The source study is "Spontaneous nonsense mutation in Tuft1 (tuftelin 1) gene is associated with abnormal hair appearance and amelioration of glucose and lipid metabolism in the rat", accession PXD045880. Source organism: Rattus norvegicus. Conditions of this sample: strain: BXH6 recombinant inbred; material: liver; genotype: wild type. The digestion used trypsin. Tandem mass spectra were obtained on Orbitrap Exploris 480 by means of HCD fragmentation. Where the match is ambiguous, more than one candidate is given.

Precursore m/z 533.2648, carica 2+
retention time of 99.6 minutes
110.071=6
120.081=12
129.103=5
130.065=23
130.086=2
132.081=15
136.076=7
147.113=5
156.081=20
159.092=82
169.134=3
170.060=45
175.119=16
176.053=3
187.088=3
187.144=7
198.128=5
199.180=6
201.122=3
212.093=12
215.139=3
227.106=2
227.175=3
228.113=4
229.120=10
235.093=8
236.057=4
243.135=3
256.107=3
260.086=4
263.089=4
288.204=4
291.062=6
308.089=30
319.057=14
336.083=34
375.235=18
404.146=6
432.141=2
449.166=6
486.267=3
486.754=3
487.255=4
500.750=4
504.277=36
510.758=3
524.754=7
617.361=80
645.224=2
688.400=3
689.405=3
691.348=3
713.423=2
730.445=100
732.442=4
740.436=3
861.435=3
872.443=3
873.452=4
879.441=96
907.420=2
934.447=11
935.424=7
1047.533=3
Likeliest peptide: WC[Methylthio]ILESIR
Estimated probability: 0.99
Other contenders: none
Modifications: methylthio (MMTS) blocking on C2 | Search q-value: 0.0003 | Order not fixed by the main ion series: none
Peaks accounted for: 159.092 -> W immonium; 175.119 -> y1; 199.180 -> int(IL-CO); 201.122 -> int(SI); 215.139 -> int(LE-CO); 227.175 -> int(IL); 235.093 -> int(C[Methylthio]I-CO); 243.135 -> int(LE); 263.089 -> int(C[Methylthio]I); 288.204 -> y2; 308.089 -> a2; 336.083 -> b2; 375.235 -> y3; 449.166 -> b3; 486.267 -> y4-H2O; 487.255 -> y4-NH3; 504.277 -> y4; 524.754 -> precursor-NH3++; 617.361 -> y5; 713.423 -> y6-NH3; 730.445 -> y6; 861.435 -> y7-H2O; 879.441 -> y7